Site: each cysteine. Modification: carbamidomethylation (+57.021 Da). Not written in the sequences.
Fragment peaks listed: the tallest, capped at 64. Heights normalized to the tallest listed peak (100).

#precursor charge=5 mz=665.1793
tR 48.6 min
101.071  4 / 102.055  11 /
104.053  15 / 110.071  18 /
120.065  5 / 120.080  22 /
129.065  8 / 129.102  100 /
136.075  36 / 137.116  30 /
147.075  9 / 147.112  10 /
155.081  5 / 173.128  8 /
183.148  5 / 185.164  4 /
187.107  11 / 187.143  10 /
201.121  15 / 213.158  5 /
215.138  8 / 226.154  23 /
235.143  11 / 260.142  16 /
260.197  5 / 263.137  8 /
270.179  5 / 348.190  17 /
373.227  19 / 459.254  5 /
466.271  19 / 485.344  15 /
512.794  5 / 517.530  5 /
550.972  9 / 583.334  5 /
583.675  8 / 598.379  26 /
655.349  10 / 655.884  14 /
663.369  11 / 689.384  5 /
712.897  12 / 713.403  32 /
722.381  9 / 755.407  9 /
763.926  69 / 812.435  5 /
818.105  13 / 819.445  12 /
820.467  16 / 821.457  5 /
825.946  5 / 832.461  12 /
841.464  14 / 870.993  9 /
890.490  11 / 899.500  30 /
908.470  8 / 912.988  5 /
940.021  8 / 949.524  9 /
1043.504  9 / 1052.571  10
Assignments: 147.112 y1+ +K; 260.197 y2+ +L; 485.344 y4+ +PK; 598.379 y10++; 655.884 y11++ +D; 713.403 y12++ +D; 763.926 y13++ +T; 820.467 y14++ +I; 870.993 y15++ +T; 899.500 y16++ +G; 260.142 b2+ +MK; 373.227 b3+ +L; 812.435 b7+; 663.369 b12++; 712.897 b13++ +V; 841.464 b16++ +VGT; 129.102 y1-H2O+; 755.407 y13-NH3++; 890.490 y16-H2O++; 908.470 b8-H2O+; 832.461 b16-H2O++; 940.021 b18-NH3++; 155.081 internal PG; 187.143 internal TI-CO; 215.138 internal TI; 226.154 internal PK; 270.179 internal AVV; 101.071 imm(Q); 102.055 imm(E); 104.053 imm(M)
Best hit: MKLPGRENKTAVVVGTITDDVRVQEVPKLK as its M+1 isotope
ID confidence: highly likely
Other contenders: nothing close
Modifications: none
Formula: C145H254N42O44S
Explained intensity: 60%
Bonds covered: 15 of 29
From protein: Large ribosomal subunit protein eL18 (RPL18, Q07020)
Protein positions: 70-99
Taxon: Homo sapiens
Stretches of unproven order: M1-K2, P4-E7, N8-V12, V21-V26, P27-K28

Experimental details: Taxonomy: Homo sapiens. Sample details: material: cell lysate; method: SILAC, Q Exactive; silac pair: MCF-10A vs MCF-7. Digested with trypsin. MS2 fragmentation method: HCD.